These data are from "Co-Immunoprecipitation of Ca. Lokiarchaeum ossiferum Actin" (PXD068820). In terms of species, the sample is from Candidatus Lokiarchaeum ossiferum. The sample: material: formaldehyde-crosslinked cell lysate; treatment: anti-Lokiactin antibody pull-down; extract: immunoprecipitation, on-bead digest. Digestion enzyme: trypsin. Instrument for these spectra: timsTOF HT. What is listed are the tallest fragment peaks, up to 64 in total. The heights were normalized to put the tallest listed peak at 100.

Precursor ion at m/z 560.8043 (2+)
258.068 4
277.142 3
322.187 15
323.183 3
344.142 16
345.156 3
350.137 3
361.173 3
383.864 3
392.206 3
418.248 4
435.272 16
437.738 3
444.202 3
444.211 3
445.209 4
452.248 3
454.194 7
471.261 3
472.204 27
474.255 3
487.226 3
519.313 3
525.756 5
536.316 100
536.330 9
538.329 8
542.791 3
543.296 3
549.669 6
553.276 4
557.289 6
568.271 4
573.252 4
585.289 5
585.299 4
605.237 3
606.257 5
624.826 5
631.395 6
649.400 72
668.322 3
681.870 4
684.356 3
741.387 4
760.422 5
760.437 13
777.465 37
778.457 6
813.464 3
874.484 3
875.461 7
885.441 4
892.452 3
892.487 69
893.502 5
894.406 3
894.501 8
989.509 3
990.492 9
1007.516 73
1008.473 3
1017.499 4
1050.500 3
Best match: LDDQITLFR [0.99]
Modified residues: none
Precursor error: +1.4 ppm
Explained intensity: 75%
From protein: Transcription regulator TrmB N-terminal domain-containing protein (NEF87_001274, A0ABY6HQY6)
Protein's organism: Candidatus Lokiarchaeum
Precursor neutral mass: 1119.594 Da
Order taken from the database: F8-R9
Marked peaks:
322.187	y(2)
344.142	b(3)
418.248	y(3)-NH3
435.272	y(3)
437.738	y(7)-H2O 2+
444.211	a(4)
454.194	b(4)-H2O
472.204	b(4)
536.316	y(4)
557.289	a(5)
585.289	b(5)
631.395	y(5)-H2O
649.400	y(5)
668.322	b(6)-H2O
760.437	y(6)-NH3
777.465	y(6)
874.484	y(7)-H2O
875.461	y(7)-NH3
892.487	y(7)
989.509	y(8)-H2O
990.492	y(8)-NH3
1007.516	y(8)